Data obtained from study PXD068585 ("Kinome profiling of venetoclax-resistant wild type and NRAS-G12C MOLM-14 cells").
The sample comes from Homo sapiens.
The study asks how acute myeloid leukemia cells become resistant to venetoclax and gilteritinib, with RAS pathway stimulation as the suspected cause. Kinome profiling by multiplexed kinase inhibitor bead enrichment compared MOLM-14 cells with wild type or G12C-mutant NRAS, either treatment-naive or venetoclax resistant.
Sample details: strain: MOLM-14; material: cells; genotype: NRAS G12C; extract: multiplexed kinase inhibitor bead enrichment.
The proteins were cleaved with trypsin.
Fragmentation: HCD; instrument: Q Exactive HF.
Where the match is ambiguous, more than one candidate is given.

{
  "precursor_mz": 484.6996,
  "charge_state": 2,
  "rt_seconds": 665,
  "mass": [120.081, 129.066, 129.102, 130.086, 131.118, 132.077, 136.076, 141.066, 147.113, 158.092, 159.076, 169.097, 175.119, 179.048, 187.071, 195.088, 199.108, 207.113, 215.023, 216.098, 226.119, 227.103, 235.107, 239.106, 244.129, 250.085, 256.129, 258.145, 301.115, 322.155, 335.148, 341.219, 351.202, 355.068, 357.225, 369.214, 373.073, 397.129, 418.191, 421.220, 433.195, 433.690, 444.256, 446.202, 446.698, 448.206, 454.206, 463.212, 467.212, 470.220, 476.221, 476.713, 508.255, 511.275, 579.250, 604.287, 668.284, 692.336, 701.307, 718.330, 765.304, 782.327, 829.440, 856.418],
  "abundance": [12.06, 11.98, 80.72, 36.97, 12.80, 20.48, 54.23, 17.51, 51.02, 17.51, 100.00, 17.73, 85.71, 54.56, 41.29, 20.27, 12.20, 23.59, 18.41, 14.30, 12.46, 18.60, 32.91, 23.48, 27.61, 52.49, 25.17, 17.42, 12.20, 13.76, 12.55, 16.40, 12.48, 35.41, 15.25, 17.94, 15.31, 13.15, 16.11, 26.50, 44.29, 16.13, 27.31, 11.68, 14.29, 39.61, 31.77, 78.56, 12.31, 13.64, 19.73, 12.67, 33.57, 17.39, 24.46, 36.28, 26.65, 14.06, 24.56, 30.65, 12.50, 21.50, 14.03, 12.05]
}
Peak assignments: a2 (159.076), y1 (175.119), b2 (187.071), y5-CH4SO (604.287), y4 (508.255), y6-CH4SO (718.330), y4-CH4SO (444.256), y5 (668.284), y3 (421.220), y6 (782.327), y1-NH3 (158.092), y3-CH4SO (357.225), y2 (322.155), y6-NH3 (765.304), b3 (301.115)
Ranked matches:
1. DANC[+57.0215]SVM[+15.9949]R, 99%
Mods: carbamidomethylation on C4 and oxidation on M7 | Precursor mass error: -0.5 ppm | Matched intensity: 29% | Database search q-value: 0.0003 | Protein: Transportin-3 (TNPO3, Q9Y5L0) | Protein positions: 790-797 | Species: Homo sapiens | Neutral mass: 967.385 Da